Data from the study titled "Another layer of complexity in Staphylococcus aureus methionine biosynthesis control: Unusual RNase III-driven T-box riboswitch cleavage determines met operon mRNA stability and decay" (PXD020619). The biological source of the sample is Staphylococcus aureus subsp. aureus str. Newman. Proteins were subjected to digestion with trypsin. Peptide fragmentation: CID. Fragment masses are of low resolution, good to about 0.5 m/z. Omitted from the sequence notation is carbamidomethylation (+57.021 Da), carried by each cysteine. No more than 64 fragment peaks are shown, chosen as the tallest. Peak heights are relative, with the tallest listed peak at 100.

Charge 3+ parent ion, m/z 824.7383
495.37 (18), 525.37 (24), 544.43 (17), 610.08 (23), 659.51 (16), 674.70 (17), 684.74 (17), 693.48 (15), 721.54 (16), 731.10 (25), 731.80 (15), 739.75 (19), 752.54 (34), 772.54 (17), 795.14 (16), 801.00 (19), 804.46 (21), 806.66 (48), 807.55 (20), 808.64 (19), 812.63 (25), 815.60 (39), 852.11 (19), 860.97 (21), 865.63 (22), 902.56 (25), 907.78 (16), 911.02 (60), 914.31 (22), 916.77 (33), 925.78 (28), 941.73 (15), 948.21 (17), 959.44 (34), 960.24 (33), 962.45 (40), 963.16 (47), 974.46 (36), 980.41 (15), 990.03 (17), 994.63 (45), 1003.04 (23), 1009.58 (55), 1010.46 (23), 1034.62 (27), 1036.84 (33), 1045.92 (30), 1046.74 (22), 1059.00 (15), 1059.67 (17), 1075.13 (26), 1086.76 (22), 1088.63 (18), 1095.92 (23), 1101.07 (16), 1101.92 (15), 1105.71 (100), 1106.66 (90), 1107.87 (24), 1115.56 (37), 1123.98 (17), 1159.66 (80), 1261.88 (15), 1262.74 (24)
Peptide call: TK[Label:13C(6)15N(2)]ETQSFEEMMQELEQIVQK[Label:13C(6)15N(2)]
Certainty: confident, 99%
Alternatives: none found
Bond coverage: 11 of 19
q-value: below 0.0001
Taxon: Staphylococcus aureus
Precursor neutral mass: 2471.193 Da
Stretches of unproven order: T1-T4, Q5-E8, M10-Q12
Fragment annotation:
495.37 y4
752.54 y6
804.46 b13++
852.11 b14-H2O++
860.97 b14++
865.63 y7
925.78 b15++
959.44 b8
994.63 y8
1003.04 y16++
1045.92 b17++
1088.63 b9
1095.92 b18++
1159.66 b19++